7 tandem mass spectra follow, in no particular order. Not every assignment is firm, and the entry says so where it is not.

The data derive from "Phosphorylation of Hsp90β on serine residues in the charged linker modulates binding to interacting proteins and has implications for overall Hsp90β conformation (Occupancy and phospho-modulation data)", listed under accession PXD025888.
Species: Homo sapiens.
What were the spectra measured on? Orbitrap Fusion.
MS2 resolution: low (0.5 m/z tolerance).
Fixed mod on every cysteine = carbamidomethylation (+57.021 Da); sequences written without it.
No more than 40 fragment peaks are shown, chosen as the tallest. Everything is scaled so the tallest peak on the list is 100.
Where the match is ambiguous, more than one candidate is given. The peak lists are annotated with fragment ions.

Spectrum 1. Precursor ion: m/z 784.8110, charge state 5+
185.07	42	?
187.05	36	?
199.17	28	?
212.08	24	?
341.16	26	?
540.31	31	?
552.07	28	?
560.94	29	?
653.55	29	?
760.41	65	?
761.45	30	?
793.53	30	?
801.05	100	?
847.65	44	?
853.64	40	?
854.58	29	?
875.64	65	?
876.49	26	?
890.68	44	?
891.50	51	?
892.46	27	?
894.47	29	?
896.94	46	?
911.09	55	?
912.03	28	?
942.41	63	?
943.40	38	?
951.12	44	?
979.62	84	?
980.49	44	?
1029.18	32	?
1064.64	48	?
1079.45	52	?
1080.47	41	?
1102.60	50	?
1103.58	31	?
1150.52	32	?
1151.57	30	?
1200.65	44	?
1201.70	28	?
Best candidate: unknown
Observed mass: 3919.019 Da

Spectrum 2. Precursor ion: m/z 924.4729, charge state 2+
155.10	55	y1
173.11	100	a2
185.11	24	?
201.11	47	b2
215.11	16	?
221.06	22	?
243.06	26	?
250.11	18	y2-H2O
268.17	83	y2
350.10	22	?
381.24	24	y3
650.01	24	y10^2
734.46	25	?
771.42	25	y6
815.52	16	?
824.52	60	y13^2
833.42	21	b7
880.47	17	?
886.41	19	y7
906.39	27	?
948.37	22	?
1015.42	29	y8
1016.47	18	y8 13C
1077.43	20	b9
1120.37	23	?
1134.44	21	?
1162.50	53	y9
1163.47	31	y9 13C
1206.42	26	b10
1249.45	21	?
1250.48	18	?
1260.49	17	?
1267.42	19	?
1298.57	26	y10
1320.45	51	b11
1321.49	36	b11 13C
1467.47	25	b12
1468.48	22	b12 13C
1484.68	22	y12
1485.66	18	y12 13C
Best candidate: SIYGEK(+8.01)FEDENFILK(+8.01)
Chance of being right: 0.99
Intensity explained: 72%
Bonds covered: 12 of 14
Observed mass: 1846.931 Da

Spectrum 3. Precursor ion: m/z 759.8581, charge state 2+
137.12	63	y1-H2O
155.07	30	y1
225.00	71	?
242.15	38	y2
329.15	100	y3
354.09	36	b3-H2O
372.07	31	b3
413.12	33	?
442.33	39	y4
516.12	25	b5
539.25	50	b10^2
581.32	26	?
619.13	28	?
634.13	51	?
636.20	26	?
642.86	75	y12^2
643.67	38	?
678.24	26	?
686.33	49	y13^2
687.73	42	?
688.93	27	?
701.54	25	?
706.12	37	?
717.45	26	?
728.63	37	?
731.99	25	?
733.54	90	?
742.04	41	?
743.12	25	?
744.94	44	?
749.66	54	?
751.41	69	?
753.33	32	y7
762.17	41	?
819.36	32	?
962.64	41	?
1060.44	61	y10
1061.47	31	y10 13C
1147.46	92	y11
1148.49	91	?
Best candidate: FSHSGSYSSHISSK(+8.01)
Chance of being right: 0.99
Intensity explained: 42%
Bonds covered: 10 of 13
Observed mass: 1517.702 Da

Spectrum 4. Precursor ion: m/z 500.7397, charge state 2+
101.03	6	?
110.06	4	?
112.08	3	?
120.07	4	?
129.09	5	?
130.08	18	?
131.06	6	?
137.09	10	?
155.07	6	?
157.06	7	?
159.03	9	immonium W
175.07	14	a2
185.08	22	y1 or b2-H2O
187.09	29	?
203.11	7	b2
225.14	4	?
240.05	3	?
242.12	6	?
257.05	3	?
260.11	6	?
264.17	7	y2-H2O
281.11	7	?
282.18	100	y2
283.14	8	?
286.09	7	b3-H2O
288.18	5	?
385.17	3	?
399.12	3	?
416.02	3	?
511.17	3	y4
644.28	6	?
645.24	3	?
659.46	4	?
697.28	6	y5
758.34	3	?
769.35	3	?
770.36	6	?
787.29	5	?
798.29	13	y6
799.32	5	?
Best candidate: TTTWNDPR(+10.01)
Chance of being right: 0.99
Intensity explained: 51%
Bonds covered: 4 of 7
Observed mass: 999.465 Da

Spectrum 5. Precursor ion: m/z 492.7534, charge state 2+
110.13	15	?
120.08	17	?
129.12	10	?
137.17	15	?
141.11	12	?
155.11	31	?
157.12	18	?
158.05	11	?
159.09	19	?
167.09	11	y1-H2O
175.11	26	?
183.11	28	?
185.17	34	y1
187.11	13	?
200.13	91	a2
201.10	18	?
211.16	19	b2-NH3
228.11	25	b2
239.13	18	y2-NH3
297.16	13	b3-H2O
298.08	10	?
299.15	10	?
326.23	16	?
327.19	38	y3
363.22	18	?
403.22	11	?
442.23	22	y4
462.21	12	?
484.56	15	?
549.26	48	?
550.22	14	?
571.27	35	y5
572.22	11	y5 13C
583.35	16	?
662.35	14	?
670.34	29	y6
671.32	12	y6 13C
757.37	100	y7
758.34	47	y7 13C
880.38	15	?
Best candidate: NLSVEDAAR(+10.01)
Chance of being right: 0.99
Intensity explained: 54%
Bonds covered: 6 of 8
Observed mass: 983.492 Da

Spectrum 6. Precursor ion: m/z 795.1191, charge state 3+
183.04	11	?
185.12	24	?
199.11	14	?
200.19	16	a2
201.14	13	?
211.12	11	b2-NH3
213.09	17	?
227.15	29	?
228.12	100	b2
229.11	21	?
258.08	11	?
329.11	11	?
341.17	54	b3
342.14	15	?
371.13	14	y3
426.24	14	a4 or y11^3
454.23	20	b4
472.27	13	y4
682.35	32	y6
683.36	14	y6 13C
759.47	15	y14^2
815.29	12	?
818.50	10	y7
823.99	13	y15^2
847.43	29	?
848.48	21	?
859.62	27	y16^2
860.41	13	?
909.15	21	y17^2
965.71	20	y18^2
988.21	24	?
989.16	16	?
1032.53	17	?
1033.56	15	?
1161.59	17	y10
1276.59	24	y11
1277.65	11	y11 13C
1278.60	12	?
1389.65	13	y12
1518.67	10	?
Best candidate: LNIIIVAEGAIDTQNK(+8.01)PITSEK(+8.01)
Chance of being right: 0.99
Intensity explained: 58%
Bonds covered: 14 of 21
Observed mass: 2382.335 Da

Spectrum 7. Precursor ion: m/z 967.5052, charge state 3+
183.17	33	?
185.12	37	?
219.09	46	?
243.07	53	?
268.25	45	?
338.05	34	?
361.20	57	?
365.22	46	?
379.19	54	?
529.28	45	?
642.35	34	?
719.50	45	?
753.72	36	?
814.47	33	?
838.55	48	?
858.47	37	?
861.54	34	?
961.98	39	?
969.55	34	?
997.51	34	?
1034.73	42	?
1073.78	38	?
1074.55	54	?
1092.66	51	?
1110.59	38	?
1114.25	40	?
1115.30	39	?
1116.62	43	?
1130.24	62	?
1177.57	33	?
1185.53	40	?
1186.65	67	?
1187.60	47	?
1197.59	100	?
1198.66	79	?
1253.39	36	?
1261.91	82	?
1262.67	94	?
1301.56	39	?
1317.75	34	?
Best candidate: no confident match
Observed mass: 2899.494 Da